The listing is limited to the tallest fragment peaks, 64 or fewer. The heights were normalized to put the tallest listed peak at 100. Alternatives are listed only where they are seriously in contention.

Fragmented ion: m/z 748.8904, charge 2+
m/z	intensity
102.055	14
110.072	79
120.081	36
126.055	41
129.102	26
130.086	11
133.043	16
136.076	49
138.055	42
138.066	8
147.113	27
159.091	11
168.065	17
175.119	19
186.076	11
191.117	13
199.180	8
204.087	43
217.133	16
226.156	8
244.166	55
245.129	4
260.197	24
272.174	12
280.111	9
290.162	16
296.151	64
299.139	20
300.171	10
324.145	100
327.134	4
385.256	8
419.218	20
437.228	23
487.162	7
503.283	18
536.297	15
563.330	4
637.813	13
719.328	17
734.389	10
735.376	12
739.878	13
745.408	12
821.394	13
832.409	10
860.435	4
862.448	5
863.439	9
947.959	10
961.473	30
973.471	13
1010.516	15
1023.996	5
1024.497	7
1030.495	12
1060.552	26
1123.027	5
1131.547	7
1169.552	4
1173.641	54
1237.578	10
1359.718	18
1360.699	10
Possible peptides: {"HWLVTDIEGADLK": "99%"}
Modifications: none
Elemental formula: C68H105N17O21
Theoretical neutral mass: 1495.7671 Da
Matched intensity: 47%
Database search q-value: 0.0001
Protein: Phosphatidylethanolamine binding protein 4 (PEBP4, F6S0N0)
Organism: Macaca mulatta
Neutral mass: 1495.766 Da
Order taken from the database: I7-E8, G9-D11
Fragment matches: immonium E at 102.055, immonium H at 110.072, y1-H2O at 129.102, y1-NH3 at 130.086, y1 at 147.113, immonium W at 159.091, y2 at 260.197, int(WL-CO) at 272.174, a2 at 296.151, int(WL) at 300.171, b2 at 324.145, b3-H2O at 419.218, b3 at 437.228, y5 at 503.283, b4 at 536.297, parent-H2O++ at 739.878, y7 at 745.408, y8 at 860.435, y10 at 1060.552, y11 at 1173.641, b11 at 1237.578, y12 at 1359.718

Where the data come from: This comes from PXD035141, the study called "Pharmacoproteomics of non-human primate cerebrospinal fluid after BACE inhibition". The sample was prepared from Macaca mulatta. Proteolytic enzyme: trypsin. The peptide ions were fragmented by HCD; the mass spectrometer was Q Exactive.